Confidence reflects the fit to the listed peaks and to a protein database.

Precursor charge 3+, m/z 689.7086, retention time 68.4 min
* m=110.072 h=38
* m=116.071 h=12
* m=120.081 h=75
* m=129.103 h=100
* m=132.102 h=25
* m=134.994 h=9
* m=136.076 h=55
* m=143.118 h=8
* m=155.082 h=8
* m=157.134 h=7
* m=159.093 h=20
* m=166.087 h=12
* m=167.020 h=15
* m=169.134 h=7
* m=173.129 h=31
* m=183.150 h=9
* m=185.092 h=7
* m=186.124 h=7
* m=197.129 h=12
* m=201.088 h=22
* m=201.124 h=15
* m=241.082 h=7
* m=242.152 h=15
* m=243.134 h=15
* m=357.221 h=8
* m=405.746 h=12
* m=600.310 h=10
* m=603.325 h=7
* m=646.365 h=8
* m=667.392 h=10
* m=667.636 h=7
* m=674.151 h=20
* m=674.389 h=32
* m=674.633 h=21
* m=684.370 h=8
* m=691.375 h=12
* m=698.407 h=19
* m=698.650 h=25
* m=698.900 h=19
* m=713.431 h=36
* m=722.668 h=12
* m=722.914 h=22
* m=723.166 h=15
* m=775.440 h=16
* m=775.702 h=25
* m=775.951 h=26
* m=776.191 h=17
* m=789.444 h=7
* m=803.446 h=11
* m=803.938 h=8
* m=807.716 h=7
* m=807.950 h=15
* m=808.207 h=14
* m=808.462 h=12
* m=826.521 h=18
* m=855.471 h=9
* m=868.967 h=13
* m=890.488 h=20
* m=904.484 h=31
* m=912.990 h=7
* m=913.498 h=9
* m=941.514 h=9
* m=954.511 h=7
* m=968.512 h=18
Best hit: SILRKDIPSFERYMAQL 0.90
Elemental formula: C93H151N25O26S
Intensity explained: 32%
Bonds covered: 7 of 16
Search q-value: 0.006
Protein: 26S proteasome non-ATPase regulatory subunit 8 (PSMD8, P48556)
Species: Homo sapiens
Ions assigned: 120.08 [Imm-F] | 132.10 [y1] | 136.08 [Imm-Y] | 173.13 [a2] | 201.12 [b2] | 242.15 [y2-H2O] | 243.13 [y2-NH3] | 357.22 [b6++] | 713.43 [b6] | 803.45 [b13++] | 826.52 [b7] | 868.97 [b14++] | 904.48 [b15++] | 968.51 [b16++]

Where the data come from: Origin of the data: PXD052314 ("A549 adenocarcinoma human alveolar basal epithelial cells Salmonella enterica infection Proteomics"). Species listed for the study: Escherichia coli and Homo sapiens. Sample conditions: strain: A549; material: cells. The peptides under study were measured in the absence of a protease digestion step. Run on Orbitrap Exploris 480, fragmented with HCD.